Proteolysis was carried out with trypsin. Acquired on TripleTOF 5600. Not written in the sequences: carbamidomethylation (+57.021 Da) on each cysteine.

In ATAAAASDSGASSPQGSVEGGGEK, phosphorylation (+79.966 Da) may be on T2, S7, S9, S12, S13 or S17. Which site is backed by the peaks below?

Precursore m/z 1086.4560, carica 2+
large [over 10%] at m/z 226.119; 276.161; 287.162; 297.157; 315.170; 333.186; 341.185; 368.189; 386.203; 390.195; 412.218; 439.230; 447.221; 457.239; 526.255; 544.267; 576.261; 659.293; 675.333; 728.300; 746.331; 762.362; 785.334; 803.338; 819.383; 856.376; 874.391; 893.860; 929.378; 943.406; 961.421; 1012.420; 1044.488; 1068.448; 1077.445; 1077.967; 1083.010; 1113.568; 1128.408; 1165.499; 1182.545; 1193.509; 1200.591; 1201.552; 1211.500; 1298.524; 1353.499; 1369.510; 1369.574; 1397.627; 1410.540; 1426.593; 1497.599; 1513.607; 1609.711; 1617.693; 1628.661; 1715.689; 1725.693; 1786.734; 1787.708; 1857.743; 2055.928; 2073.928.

Ion evidence (b12 at 961.421 and y12 at 1211.500) fits S13, not S12. What is seen for b11 at 874.391, y13 at 1298.524 and y15 at 1426.593 fits S13 and does not fit S9. S13, not S17, is consistent with y8 at 762.362, y9 at 819.383 and y11 at 1044.488. With the modification at S13, the peptide reads ATAAAASDSGASS[Phospho]PQGSVEGGGEK.

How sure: 0.98
Assignments:
  226.119 b3-H2O
  276.161 y2
  297.157 b4-H2O
  315.170 b4
  368.189 b5-H2O
  386.203 b5
  390.195 y4
  439.230 b6-H2O
  447.221 y5
  457.239 b6
  526.255 b7-H2O
  544.267 b7
  576.261 y6
  659.293 b8
  675.333 y7
  746.331 b9
  762.362 y8
  785.334 b10-H2O
  803.338 b10
  819.383 y9
  856.376 b11-H2O
  874.391 b11
  893.860 y19^2
  929.378 y20^2
  943.406 b12-H2O
  961.421 b12
  1044.488 y11
  1077.445 parent-H2O^2
  1128.408 b13
  1211.500 y12
  1298.524 y13
  1369.574 y14
  1410.540 b16
  1426.593 y15
  1497.599 b17
  1513.607 y16
  1617.693 y18-H3PO4
  1628.661 y17
  1715.689 y18
  1725.693 b19
  1786.734 y19
  1857.743 y20